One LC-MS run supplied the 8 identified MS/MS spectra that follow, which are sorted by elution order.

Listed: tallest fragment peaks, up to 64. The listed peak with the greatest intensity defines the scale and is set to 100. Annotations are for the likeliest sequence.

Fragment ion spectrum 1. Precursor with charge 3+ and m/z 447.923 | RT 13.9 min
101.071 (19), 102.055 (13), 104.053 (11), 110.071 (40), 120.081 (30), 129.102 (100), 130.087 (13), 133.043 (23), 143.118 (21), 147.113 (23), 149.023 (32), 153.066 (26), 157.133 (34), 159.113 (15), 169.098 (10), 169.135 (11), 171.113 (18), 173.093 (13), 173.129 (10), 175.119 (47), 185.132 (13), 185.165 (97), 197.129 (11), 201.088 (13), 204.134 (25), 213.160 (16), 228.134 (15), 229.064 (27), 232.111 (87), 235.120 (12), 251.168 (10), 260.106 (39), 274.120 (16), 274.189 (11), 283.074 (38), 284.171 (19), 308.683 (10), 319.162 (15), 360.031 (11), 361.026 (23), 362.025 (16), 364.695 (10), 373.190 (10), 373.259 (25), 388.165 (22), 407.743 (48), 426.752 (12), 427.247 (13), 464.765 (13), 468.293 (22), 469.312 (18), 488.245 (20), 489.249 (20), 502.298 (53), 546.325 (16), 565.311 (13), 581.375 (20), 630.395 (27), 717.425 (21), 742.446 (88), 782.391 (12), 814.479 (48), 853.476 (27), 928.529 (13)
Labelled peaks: 147.113 [y1 +K], 204.134 [y2 +G], 319.162 [y3 +D], 546.325 [y5 +VK], 742.446 [y7 +PV], 565.311 [y10(2+) +C[Carbamidomethyl]VQ], 213.160 [b2 +VI], 373.190 [b3 +C[Carbamidomethyl]], 129.102 [y1-18], 130.087 [y1-17], 853.476 [y8-17], 426.752 [y8-18(2+)], 427.247 [y8-17(2+)], 185.165 [a2], 388.165 [internal-C[Carbamidomethyl]VQ], 101.071 [imm. Q], 133.043 [imm. C(cam)]
Leading candidate: VIC[Carbamidomethyl]VQPVVKDGK
ID confidence: 99%

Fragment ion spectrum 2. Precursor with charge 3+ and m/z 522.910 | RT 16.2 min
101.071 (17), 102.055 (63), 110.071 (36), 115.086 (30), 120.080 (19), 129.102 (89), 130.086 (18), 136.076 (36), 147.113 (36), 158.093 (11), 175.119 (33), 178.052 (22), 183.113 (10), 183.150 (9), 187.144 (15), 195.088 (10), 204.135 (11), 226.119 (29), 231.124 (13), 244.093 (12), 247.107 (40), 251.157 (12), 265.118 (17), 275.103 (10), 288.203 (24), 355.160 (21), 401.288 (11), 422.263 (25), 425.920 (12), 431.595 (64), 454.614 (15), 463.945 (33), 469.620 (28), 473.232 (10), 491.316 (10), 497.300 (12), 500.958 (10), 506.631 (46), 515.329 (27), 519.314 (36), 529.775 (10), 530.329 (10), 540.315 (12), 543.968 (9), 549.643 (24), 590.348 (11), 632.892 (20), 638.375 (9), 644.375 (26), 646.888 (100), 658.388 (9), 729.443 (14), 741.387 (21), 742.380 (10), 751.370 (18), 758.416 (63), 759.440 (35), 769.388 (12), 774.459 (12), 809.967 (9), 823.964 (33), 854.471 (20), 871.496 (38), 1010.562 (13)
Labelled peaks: 147.113 [y1 +K], 204.135 [y2 +G], 751.370 [y7], 473.232 [y9(2+) +GH], 529.775 [y10(2+) +L], 129.102 [y1-18], 130.086 [y1-17], 275.103 [b2-18], 102.055 [a1], 265.118 [a2], 110.071 [imm. H], 120.080 [imm. F], 136.076 [imm. Y]
Leading candidate: EYDTLGHNAFTNGK
ID confidence: 90%

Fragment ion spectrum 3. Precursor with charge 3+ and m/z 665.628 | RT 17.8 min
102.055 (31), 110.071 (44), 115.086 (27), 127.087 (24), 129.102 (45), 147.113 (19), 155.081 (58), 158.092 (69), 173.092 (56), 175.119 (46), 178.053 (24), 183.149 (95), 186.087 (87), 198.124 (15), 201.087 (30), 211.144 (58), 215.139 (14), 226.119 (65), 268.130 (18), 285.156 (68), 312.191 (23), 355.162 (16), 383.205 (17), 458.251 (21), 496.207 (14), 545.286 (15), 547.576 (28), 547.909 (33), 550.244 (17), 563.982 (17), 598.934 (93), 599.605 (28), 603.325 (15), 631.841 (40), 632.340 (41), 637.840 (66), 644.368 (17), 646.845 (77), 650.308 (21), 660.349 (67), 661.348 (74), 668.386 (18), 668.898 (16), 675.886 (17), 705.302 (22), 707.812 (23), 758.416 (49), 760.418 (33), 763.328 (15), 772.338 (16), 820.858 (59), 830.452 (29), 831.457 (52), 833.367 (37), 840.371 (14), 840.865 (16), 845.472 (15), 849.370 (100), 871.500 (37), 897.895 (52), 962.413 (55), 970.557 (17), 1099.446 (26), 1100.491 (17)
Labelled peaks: 175.119 [y1 +R], 458.251 [y3 +PW], 545.286 [y4 +S], 833.367 [y6 +QC[Carbamidomethyl]], 962.413 [y7 +E], 550.244 [y8(2+) +H], 707.812 [y11(2+) +DSL], 772.338 [y12(2+) +E], 820.858 [y13(2+) +P], 849.370 [y14(2+) +G], 897.895 [y15(2+) +P], 598.934 [y15(3+)], 201.087 [b2 +AE], 355.162 [b4 +PG], 158.092 [y1-17], 763.328 [y12-18(2+)], 840.371 [y14-18(2+)], 840.865 [y14-17(2+)], 173.092 [a2], 496.207 [internal-PGPED], 102.055 [imm. E], 110.071 [imm. H]
Leading candidate: AEPGPEDSLHEQC[Carbamidomethyl]SPWR
ID confidence: 99%

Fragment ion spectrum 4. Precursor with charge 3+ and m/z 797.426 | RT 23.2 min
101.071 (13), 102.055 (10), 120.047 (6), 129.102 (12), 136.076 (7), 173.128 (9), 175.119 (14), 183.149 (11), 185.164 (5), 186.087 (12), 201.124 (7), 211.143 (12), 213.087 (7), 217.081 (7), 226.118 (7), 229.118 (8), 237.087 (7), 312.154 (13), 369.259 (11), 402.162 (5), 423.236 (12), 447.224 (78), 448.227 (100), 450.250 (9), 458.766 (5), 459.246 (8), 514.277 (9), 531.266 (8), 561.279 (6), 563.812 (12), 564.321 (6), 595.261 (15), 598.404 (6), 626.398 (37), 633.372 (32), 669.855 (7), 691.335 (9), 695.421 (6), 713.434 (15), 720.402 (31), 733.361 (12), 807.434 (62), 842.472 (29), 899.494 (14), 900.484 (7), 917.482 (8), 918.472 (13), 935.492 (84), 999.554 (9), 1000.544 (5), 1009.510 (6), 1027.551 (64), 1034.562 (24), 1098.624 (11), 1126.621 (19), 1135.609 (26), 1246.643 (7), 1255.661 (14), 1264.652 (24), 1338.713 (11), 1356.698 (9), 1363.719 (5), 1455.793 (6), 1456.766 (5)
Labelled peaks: 175.119 [y1 +R], 423.236 [y3 +TF], 633.372 [y5 +PI], 720.402 [y6 +S], 807.434 [y7 +S], 935.492 [y8 +Q], 1034.562 [y9 +V], 1135.609 [y10 +T], 1264.652 [y11 +E], 1363.719 [y12 +V], 369.259 [b3 +RIV], 626.398 [b6 +SGI], 713.434 [b7 +S], 842.472 [b8 +E], 899.494 [b9 +G], 450.250 [b9(2+)], 1027.551 [b10 +Q], 514.277 [b10(2+)], 1126.621 [b11 +V], 563.812 [b11(2+)], 1255.661 [b12 +E], 1356.698 [b13 +T], 917.482 [y8-18], 918.472 [y8-17], 459.246 [y8-18(2+)], 1246.643 [y11-18], 695.421 [b7-18], 669.855 [b13-18(2+)], 598.404 [a6], 999.554 [a10], 1098.624 [a11], 173.128 [internal-IS-28], 183.149 [internal-PI-28], 186.087 [internal-GQ], 201.124 [internal-IS], 211.143 [internal-PI], 217.081 [internal-SE], 229.118 [internal-VE], 402.162 [internal-SEGQ], 101.071 [imm. Q], 102.055 [imm. E]
Leading candidate: RIVSGISEGQVETVQSSPITFR
ID confidence: 99%

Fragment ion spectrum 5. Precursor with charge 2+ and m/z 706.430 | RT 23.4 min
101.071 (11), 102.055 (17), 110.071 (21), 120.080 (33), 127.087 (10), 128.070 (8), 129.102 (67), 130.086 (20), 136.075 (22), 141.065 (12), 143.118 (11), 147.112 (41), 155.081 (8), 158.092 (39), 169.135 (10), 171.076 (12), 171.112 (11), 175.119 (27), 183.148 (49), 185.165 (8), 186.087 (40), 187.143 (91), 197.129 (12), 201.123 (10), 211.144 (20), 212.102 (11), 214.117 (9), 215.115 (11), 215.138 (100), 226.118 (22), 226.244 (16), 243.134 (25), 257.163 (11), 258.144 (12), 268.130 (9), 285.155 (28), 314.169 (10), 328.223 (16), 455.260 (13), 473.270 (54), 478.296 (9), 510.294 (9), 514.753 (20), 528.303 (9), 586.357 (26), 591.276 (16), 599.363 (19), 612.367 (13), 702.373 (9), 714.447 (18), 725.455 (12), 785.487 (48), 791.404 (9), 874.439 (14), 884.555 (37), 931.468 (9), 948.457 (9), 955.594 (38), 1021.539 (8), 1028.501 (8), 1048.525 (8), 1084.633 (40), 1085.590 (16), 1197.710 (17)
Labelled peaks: 147.112 [y1 +K], 473.270 [y4 +PTQ], 586.357 [y5 +L], 714.447 [y6 +K], 785.487 [y7 +A], 884.555 [y8 +V], 955.594 [y9 +A], 478.296 [y9(2+)], 1084.633 [y10 +E], 1197.710 [y11 +L], 599.363 [y11(2+)], 215.138 [b2 +TL], 328.223 [b3 +L], 528.303 [b5 +EA], 129.102 [y1-18], 130.086 [y1-17], 257.163 [y2-18], 258.144 [y2-17], 455.260 [y4-18], 197.129 [b2-18], 510.294 [b5-18], 187.143 [a2], 143.118 [internal-AV-28], 171.112 [internal-AV], 183.148 [internal-LP-28], 211.144 [internal-LP], 243.134 [internal-LE], 314.169 [internal-LEA], 101.071 [imm. Q], 102.055 [imm. E]
Leading candidate: TLLEAVAKLPTQK
ID confidence: 99%

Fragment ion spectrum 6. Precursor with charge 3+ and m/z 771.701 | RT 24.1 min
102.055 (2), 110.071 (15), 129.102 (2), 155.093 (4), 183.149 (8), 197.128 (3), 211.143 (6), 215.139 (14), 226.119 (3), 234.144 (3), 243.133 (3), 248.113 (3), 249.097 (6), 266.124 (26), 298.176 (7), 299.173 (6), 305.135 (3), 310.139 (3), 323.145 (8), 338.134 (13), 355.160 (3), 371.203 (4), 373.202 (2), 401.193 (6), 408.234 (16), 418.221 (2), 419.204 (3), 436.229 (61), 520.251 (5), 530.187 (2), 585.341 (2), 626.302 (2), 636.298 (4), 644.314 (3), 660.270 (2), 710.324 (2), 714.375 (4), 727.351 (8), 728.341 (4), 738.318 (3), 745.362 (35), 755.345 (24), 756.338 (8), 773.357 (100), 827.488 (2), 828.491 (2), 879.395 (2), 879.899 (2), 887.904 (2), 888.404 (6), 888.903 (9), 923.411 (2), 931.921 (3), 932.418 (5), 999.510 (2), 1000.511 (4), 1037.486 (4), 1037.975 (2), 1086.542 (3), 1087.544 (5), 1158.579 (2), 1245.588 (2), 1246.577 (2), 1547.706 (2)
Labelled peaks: 234.144 [y2 +SK], 371.203 [y3 +H], 714.375 [y6 +ETL], 999.510 [y9 +GDI], 1086.542 [y10 +S], 773.357 [y15(2+)], 243.133 [b2 +EI], 129.102 [y1-18], 102.055 [a1], 215.139 [a2], 298.176 [internal-PLS], 530.187 [internal-PMGED], 110.071 [imm. H]
Leading candidate: EIPLSPMGEDSASGDIETLHSK
ID confidence: 90%

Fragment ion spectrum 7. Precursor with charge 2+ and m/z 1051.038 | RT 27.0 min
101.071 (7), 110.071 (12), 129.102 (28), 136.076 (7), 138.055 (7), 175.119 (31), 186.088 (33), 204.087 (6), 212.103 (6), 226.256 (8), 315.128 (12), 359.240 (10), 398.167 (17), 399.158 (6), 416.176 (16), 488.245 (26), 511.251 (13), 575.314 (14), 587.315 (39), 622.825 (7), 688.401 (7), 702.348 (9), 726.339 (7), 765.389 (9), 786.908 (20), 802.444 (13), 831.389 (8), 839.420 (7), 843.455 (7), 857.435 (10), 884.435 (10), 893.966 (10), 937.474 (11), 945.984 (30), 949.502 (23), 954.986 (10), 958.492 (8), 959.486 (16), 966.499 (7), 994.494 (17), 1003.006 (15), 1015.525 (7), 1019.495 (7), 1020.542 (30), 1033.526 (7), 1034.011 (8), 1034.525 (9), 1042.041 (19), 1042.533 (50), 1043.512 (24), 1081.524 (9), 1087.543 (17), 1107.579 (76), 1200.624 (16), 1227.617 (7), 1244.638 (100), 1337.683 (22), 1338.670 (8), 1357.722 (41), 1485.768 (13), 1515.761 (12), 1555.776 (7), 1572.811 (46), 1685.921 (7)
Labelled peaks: 175.119 [y1 +R], 359.240 [y3 +LA], 575.314 [y5 +SE], 688.401 [y6 +L], 802.444 [y7 +N], 949.502 [y8 +F], 1020.542 [y9 +A], 1107.579 [y10 +S], 1244.638 [y11 +H], 622.825 [y11(2+)], 1357.722 [y12 +L], 1485.768 [y13 +Q], 1572.811 [y14 +S], 786.908 [y14(2+)], 1685.921 [y15 +I], 843.455 [y15(2+)], 893.966 [y16(2+) +T], 958.492 [y17(2+) +E], 186.088 [b2 +GQ], 315.128 [b3 +E], 416.176 [b4 +T], 857.435 [b8], 994.494 [b9 +H], 1081.524 [b10 +S], 1227.617 [y11-17], 1555.776 [y14-17], 398.167 [b4-18], 399.158 [b4-17], 511.251 [b5-18], 726.339 [b7-18], 839.420 [b8-18], 954.986 [b18-18(2+)], 966.499 [a9], 1042.041 [parent-18(2+)], 1042.533 [parent-17(2+)], 101.071 [imm. Q], 110.071 [imm. H]
Leading candidate: GQETISQLHSAFNLSELAR
ID confidence: 99%

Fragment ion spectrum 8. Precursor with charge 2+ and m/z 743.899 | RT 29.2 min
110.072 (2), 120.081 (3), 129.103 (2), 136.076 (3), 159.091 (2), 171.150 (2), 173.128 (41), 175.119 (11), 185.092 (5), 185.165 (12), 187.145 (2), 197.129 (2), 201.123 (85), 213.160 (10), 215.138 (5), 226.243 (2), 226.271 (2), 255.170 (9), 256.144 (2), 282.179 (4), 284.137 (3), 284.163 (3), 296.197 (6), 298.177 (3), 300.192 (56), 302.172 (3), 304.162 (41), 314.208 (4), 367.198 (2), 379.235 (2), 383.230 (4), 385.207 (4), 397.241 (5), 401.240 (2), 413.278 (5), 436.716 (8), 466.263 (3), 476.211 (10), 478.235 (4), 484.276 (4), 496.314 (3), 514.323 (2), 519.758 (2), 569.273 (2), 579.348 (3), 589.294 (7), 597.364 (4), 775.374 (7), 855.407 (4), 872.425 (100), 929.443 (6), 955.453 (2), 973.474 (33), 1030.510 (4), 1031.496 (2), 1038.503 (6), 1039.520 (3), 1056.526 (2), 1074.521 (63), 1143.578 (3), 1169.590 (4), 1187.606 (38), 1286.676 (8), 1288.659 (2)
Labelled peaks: 175.119 [y1 +R], 304.162 [y2 +E], 476.211 [y4 +GD], 589.294 [y5 +I], 775.374 [y6 +W], 872.425 [y7 +P], 436.716 [y7(2+)], 973.474 [y8 +T], 1074.521 [y9 +T], 1187.606 [y10 +L], 1286.676 [y11 +V], 201.123 [b2 +SL], 300.192 [b3 +V], 413.278 [b4 +L], 514.323 [b5 +T], 855.407 [y7-17], 478.235 [y8-18(2+)], 1169.590 [y10-18], 282.179 [b3-18], 496.314 [b5-18], 597.364 [b6-18], 173.128 [a2], 185.165 [internal-LV-28], 187.145 [internal-LT-28], 197.129 [internal-LT-18], 213.160 [internal-LV], 215.138 [internal-LT], 256.144 [internal-PW-28], 284.137 [internal-PW], 296.197 [internal-VLT-18], 314.208 [internal-VLT], 569.273 [internal-PWIGD], 159.091 [imm. W]
Leading candidate: SLVLTTPWIGDER
ID confidence: 99%

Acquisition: For digestion, trypsin was used. The mass spectrometer used for acquisition was Orbitrap Exploris 480.